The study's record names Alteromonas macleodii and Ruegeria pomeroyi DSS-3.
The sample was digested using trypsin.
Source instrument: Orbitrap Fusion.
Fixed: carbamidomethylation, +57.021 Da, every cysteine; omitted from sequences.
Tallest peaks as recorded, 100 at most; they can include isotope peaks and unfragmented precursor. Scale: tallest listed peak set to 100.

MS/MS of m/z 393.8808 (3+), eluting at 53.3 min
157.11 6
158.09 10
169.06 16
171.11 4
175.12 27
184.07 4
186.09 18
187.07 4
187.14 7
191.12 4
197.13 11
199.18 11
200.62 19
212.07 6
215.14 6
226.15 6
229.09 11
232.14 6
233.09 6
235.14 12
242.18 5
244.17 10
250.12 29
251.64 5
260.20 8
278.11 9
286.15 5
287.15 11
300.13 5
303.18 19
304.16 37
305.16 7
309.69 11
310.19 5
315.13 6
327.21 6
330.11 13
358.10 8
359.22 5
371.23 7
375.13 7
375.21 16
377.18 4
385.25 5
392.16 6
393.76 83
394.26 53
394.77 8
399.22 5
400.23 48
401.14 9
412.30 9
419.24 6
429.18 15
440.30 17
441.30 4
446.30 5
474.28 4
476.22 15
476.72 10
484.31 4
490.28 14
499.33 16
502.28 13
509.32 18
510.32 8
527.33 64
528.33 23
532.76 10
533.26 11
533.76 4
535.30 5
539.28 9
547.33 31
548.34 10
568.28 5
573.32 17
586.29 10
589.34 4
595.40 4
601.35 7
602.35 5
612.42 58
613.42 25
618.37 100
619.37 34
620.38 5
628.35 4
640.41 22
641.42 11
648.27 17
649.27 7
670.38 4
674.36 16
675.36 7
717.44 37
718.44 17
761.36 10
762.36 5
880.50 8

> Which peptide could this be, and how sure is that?
ANNYVAFRPK
Confidence: 99%

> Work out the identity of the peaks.
158.09 [a2], 169.06 [b2-17], 186.09 [b2], 226.15 [y2-18], 244.17 [y2], 300.13 [b3], 309.69 [y5^2], 310.19 [y5^2 isotope], 359.22 [y6^2], 375.21 [int AFR], 377.18 [int NYV], 392.16 [int NNY], 474.28 [int VAFR], 547.33 [y4], 548.34 [y4 isotope], 601.35 [y5-17], 602.35 [y5-17 isotope], 618.37 [y5], 619.37 [y5 isotope], 620.38 [y5 2nd isotope], 717.44 [y6], 718.44 [y6 isotope], 880.50 [y7]
Probably co-isolated: RLGLSIK, charge 2, m/z 393.76; its peaks: 260.20 [y2], 327.21 [b3], 440.30 [b4], 527.33 [b5], 640.41 [b6]